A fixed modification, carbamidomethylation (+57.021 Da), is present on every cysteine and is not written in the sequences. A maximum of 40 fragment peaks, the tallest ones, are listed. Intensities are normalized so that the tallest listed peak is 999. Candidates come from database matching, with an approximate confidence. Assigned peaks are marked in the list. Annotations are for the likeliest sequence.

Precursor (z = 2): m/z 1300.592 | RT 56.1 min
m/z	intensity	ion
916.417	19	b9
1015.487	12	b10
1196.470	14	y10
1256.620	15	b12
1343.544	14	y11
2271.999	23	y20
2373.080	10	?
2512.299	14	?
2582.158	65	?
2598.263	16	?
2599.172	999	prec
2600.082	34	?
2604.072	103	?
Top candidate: VEVNSGSGWVQIFSDDTNSSEWR via the M+1 peak
Confidence: 55%
Observed mass: 2599.169 Da (M+1 peak)

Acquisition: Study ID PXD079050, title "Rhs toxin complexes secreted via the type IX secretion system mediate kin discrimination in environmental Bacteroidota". organism=Chryseobacterium nematophagum. Protein digestion was performed with trypsin. Acquired on timsTOF HT.